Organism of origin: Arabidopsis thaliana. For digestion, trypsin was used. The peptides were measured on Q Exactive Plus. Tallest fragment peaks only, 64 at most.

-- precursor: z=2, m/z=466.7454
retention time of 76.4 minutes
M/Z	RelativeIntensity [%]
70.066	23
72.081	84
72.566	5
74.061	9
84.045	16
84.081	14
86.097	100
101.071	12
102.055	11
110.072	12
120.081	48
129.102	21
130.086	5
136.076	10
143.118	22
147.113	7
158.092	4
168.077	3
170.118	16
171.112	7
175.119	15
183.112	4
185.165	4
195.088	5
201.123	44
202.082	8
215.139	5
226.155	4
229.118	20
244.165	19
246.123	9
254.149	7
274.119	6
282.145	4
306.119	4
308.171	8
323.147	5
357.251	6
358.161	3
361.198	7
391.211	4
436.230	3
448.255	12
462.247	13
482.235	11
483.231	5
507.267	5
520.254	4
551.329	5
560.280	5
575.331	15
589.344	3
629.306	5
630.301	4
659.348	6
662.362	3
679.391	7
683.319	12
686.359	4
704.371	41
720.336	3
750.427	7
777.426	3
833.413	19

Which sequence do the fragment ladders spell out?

Since the precursor at m/z 466.7454 has charge 2+, its neutral mass is 931.476 Da.

Start at 19.018 (water plus a proton) and follow the y series from the C-terminus:
y1 175.119: +156.101 = R
y2 361.198: +186.079 = W
y3 462.247: +101.049 = T
y4 575.331: +113.084 = L/I
y5 704.371: +129.040 = E
y6 833.413: +129.042 = E
From the last y ion up to MH+: 99.07 = V

b-ion ladder, read starting at the N-terminus, from a single proton (1.007):
b2 229.118: +228.111 = a mass that would fit D + L/I, or E + V, or M + P
b3 358.161: +129.043 = E

Peptide: VEELTWR | calculated mass: 931.476 Da. The steps do not tell L from I, so the letters chosen there are not shown by the ladders.

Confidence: secure
Peak annotations: 175.12: y1, 361.20: y2, 462.25: y3, 575.33: y4, 704.37: y5, 833.41: y6, 229.12: b2, 358.16: b3, 158.09: y1-NH3, 686.36: y5-H2O, 201.12: a2, 215.14: LT internal, 72.08: imm V, 74.06: imm T, 84.05: imm E-H2O, 86.10: imm L/I, 102.06: imm E
Another precursor seems to contribute: QGISNFAQGHLPK (3+, m/z 466.25): 147.11: y1, 244.17: y2, 357.25: y3, 551.33: y5, 679.39: y6, 750.43: y7